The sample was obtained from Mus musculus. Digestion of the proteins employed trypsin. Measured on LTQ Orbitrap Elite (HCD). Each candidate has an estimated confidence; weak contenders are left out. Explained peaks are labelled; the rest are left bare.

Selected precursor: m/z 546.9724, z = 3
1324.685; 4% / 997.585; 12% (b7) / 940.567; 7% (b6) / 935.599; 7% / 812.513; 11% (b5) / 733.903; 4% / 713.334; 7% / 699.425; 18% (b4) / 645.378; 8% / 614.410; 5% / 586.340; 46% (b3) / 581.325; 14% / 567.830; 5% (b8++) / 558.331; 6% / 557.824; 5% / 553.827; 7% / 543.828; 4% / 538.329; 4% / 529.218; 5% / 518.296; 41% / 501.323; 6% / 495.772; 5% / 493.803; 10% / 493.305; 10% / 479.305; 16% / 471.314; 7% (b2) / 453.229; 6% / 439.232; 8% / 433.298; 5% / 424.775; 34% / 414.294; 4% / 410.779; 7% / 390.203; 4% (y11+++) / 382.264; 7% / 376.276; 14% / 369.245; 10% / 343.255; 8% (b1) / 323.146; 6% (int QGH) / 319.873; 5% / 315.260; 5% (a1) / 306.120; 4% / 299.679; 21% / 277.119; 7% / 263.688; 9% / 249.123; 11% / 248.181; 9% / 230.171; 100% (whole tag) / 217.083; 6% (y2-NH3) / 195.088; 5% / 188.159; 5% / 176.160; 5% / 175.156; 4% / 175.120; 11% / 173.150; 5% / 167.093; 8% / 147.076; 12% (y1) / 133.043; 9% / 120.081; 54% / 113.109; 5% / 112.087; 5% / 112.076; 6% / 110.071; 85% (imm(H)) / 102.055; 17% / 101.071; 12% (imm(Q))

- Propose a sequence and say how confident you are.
  #1 [+229.1629]-IQDLIQGHLSASQ (high)